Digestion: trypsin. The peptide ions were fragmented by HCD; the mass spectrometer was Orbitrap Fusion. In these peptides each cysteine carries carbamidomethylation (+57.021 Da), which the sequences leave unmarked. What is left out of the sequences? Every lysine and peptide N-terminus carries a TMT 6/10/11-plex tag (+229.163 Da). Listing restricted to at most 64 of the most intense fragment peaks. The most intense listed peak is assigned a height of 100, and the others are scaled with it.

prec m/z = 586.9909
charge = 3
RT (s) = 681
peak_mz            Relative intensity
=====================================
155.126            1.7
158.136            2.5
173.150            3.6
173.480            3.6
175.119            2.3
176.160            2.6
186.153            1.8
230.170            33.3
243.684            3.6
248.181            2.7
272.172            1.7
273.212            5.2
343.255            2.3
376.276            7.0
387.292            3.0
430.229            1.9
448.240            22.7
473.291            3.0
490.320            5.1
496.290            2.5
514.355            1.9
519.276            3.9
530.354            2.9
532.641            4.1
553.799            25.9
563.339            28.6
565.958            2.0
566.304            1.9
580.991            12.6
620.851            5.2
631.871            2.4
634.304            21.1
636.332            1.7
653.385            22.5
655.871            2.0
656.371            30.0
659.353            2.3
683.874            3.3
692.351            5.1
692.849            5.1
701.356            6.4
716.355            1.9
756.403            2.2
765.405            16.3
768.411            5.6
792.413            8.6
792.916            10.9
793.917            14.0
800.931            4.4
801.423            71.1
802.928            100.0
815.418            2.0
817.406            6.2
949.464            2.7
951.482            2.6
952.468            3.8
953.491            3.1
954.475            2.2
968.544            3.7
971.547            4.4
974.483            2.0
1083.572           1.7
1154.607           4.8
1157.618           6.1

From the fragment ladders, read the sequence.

The precursor has m/z 586.9909 and charge 3+, which gives a neutral mass of 1757.951 Da.

y fragments, read from the C-terminus, starting with one water and one proton (19.018):
y1 376.276: +357.258 = K(+229.16)
y2 490.320: +114.044 = N
y3 653.385: +163.065 = Y
y4 768.411: +115.026 = D
What remains between the final y ion and the whole peptide (MH+)? 990.55 = a gap that this step does not resolve

The b ions, taken from the N-terminus, build up from a proton (1.007):
b ion 448.240: +447.233 = maybe A + M(+15.99), or M + S, after taking off the terminal +229.16; order not shown
b ion 519.276: +71.036 = A
b ion 634.304: +115.028 = D

The complement of y 768.411 lies 357.25 from b 634.304: K(+229.16)

Reading, N- to C-terminus: {447.233}ADKDYNK (unresolved stretches are given as masses).

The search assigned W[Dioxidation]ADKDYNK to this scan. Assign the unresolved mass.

Gap 447.233 -> [TMT6plex]-W[Dioxidation] (447.232)
Whole peptide: calculated 1757.956 Da, measured 1757.951.

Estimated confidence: probable
Assignments: 230.17 is cleaved tag | 376.28 is y1 | 448.24 is b1 | 473.29 is y2-NH3 | 490.32 is y2 | 496.29 is b4 2+ | 519.28 is b2 | 553.80 is b5 2+ | 563.34 is y5 2+ | 580.99 is prec-H2O 3+ | 620.85 is y6 2+ | 634.30 is b3 | 653.39 is y3 | 656.37 is y7 2+ | 659.35 is ADKD internal | 692.35 is b7 2+ | 692.85 is b7 2+ M+1 | 768.41 is y4